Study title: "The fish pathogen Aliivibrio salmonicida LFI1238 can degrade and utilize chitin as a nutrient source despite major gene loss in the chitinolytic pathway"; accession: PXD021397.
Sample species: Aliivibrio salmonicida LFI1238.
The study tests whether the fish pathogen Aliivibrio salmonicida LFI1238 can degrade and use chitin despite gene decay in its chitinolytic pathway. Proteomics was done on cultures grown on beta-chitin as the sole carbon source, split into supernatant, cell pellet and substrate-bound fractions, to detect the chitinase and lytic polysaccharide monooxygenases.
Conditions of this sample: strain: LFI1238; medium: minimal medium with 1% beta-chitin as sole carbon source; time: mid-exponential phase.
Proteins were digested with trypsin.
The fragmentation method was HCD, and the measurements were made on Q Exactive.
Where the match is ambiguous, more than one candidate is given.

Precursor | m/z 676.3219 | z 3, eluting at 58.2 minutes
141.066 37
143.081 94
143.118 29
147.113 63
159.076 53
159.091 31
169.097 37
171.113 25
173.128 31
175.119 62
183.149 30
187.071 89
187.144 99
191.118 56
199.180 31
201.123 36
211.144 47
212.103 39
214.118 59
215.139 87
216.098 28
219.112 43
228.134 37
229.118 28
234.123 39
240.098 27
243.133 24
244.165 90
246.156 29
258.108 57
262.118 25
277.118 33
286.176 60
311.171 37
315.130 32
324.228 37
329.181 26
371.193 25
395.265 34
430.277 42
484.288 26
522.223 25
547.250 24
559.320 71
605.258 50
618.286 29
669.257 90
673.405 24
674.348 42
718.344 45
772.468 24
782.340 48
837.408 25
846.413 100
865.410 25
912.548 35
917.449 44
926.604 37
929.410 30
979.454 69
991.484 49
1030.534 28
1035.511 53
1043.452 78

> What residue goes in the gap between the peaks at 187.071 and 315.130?
Gap: 128.059 | Match: glutamine (Q) | Residue mass: 128.059

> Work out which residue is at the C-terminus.
Lysine, i.e. K.

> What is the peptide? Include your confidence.
GEQELLNTVNFIM[Oxidation]DEMK - 0.95 / GEQELLNTVNFIMDEM[Oxidation]K - 0.05

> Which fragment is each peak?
[(147.113, "y1"), (522.223, "y4"), (669.257, "y5"), (782.340, "y6"), (929.410, "y7"), (1043.452, "y8"), (187.071, "b2"), (315.130, "b3"), (605.258, "y5-CH4SO"), (718.344, "y6-CH4SO"), (865.410, "y7-CH4SO"), (979.454, "y8-CH4SO"), (159.076, "a2")]

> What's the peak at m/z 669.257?
m/z 669.257 corresponds to y5, i.e. the last 5 residues (MDEMK), charge 1+.

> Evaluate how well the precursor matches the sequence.
Error +2.5 ppm vs. calculated m/z 676.3202.

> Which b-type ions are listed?
b2 and b3.